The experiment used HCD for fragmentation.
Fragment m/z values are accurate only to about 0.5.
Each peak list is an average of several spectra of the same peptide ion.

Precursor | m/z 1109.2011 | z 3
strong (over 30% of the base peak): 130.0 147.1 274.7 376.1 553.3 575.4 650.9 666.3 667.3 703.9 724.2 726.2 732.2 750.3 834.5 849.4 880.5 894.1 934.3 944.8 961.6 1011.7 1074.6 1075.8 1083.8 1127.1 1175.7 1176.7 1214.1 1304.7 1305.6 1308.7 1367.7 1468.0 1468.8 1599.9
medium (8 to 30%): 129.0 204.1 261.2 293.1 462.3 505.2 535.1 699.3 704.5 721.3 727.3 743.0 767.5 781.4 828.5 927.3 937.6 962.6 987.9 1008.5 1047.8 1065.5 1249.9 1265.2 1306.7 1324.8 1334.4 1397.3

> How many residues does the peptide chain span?
Its length is 28 residues.

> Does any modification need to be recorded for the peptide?
Affirmative: cyclisation to pyroglutamate on Q1.

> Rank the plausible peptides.
Q(-17.03)VLDNLTMEKSDLEMQYETLQEELMALK (99%)

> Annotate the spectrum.
- y10, 1175.7
- y8, 961.6
- b6, 666.3
- y10 iso1, 1176.7
- y9, 1074.6
- b5, 553.3
- y1, 147.1
- b8-H2O, 880.5
- y11, 1304.7
- y12 iso1, 1468.8
- y11 iso1, 1305.6
- y12, 1468.0
- y5, 575.4
- b17^2, 1011.7
- b18^2, 1075.8
- b6 iso1, 667.3
- b14, 1599.9
- y6, 704.5
- y8 iso1, 962.6
- b7, 767.5
- y4, 462.3

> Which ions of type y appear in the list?
y1, y4, y5, y6, y8, y9, y10, y11 and y12.

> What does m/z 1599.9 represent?
The ion b14 gives the peak at m/z 1599.9; it corresponds to the first 14 residues (QVLDNLTMEKSDLE), charge 1+.

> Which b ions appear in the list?
b5, b6, b7, b14, b17 and b18.